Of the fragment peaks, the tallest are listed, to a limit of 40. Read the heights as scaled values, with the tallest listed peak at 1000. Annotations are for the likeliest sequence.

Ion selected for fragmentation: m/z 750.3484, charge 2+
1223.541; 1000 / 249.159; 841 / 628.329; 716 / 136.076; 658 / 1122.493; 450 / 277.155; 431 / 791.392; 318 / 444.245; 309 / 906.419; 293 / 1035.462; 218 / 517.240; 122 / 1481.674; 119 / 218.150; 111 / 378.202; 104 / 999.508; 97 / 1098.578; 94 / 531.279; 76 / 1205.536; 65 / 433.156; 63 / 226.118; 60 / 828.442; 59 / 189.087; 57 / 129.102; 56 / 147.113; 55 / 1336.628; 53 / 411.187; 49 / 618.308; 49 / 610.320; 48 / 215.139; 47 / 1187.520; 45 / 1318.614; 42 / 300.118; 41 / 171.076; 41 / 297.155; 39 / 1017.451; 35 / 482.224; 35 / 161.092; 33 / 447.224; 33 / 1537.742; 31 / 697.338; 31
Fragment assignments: 147.113 is y1 +K | 218.150 is y2 +A | 444.245 is y4 +PE | 531.279 is y5 +S | 628.329 is y6 +P | 791.392 is y7 +Y | 906.419 is y8 +D | 1035.462 is y9 +E | 1122.493 is y10 +S | 1223.541 is y11 +T | 1336.628 is y12 +L | 277.155 is b2 +YL | 378.202 is b3 +T | 129.102 is y1-H2O | 610.320 is y6-H2O | 1017.451 is y9-H2O | 1205.536 is y11-H2O | 1318.614 is y12-H2O | 447.224 is b4-H2O | 249.159 is a2 | 161.092 is int TS-CO | 171.076 is int TS-H2O | 189.087 is int TS | 215.139 is int LT | 411.187 is int PSPE | 433.156 is int TSED | 482.224 is int PSPEA | 136.076 is imm(Y)
Potential peptides:
1. YLTSEDYPSPEAK (99%)
Modifications: none; Calculated monoisotopic mass: 1498.6828 Da; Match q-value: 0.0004; Observed mass: 1498.682 Da; Residues the ladder does not order: P10-E11

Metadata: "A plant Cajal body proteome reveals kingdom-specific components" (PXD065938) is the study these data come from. Sampled organism(s): Nicotiana benthamiana. Recorded for this sample: material: leaf nuclear fractions and isolated Cajal bodies; extract: fluorescence-activated sorted nuclei and particles, crosslink reversed; method: label-free, Orbitrap Exploris 480, top20 HCD; pooled peak list. Proteolytic enzyme: trypsin. Peaks come from MaxQuant's processed lists, in which most multiply charged fragments are given as 1+.